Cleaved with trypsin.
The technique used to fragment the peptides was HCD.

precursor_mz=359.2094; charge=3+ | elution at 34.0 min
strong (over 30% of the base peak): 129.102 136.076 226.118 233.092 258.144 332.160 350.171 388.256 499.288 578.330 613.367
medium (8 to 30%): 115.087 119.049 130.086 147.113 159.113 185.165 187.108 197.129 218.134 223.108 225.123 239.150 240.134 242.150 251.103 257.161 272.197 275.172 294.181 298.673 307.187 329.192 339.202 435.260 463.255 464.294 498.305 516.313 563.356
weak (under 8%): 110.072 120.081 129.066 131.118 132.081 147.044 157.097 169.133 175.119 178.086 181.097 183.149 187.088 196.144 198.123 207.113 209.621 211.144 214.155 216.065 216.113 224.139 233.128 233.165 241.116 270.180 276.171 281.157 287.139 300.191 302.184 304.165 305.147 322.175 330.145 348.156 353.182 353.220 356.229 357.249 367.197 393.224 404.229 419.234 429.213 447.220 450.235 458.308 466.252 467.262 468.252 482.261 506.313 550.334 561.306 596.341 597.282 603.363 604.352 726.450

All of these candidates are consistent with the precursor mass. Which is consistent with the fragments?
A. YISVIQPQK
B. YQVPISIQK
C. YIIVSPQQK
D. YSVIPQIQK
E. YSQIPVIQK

YSVIPQIQK, listed as D. Looking at matched b and y ions, we get 5 for A, 3 for B, 2 for C, 10 for D and 4 for E.

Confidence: 99%
Annotated peaks: [(332.16, "b3-18"), (136.08, "imm Y"), (499.29, "y4-17"), (129.10, "y1-18"), (233.09, "b2-18"), (258.14, "y2-17"), (226.12, "internal PQ"), (350.17, "b3"), (388.26, "y3"), (613.37, "y5"), (251.10, "b2"), (147.11, "y1"), (257.16, "y2-18"), (242.15, "internal QI"), (159.11, "internal SV-28"), (435.26, "a4"), (298.67, "y5-17^2"), (463.26, "b4"), (223.11, "a2"), (275.17, "y2"), (130.09, "y1-17"), (187.11, "internal SV"), (307.19, "y5^2"), (339.20, "internal IPQ"), (516.31, "y4"), (498.31, "y4-18"), (322.18, "a3"), (198.12, "internal PQ-28"), (467.26, "internal PQIQ"), (214.16, "internal QI-28"), (726.45, "y6"), (211.14, "internal IP"), (183.15, "internal IP-28"), (596.34, "y5-17"), (300.19, "internal SVI")]